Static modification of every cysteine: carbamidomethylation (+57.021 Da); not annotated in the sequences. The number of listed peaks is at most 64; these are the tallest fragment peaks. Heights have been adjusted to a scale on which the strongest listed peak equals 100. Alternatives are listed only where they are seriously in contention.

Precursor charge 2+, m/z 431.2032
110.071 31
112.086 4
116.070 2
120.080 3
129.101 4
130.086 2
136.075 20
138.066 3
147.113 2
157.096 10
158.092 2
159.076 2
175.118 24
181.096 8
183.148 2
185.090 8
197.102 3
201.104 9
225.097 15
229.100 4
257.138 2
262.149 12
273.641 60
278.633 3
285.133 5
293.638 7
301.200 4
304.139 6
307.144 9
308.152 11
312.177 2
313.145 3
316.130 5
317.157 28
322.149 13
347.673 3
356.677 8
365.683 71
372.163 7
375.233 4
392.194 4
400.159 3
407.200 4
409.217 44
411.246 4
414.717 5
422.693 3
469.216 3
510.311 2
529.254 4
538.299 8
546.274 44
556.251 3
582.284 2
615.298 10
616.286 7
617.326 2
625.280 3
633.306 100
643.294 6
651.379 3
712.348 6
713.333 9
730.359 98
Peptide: MPSHFSR, probability 99%
Mods: none; Formula: C37H56N12O10S; Mass error: -5.2 ppm; Intensity explained: 85%; Cleavage: one end was not made by the enzyme
Fragment assignments: 110.07 = immonium H, 112.09 = immonium R-NH3, 120.08 = immonium F, 157.10 = int. PS-CO, 158.09 = y1-NH3, 175.12 = y1, 185.09 = int. PS, 197.10 = int. SH-CO, 201.10 = a2, 225.10 = int. SH, 229.10 = b2, 257.14 = int. HF-CO, 262.15 = y2, 273.64 = y4++, 285.13 = int. HF, 304.14 = int. PSH-H2O, 308.15 = y5-H2O++, 316.13 = b3, 317.16 = y5++, 322.15 = int. PSH, 356.68 = y6-H2O++, 365.68 = y6++, 372.16 = int. SHF, 392.19 = y3-NH3, 409.22 = y3, 422.69 = parent-NH3++, 469.22 = int. PSHF, 529.25 = y4-NH3, 546.27 = y4, 556.25 = int. PSHFS, 615.30 = y5-H2O, 616.29 = y5-NH3, 633.31 = y5, 712.35 = y6-H2O, 713.33 = y6-NH3, 730.36 = y6

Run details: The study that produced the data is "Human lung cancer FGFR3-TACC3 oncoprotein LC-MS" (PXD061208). The sample was sourced from Homo sapiens. Sample conditions: strain: A549; material: cell lysate immunoprecipitate; extract: anti-FLAG immunoprecipitation. Cleavage enzyme: trypsin. Note that the data were acquired on Orbitrap Exploris 480 with HCD fragmentation.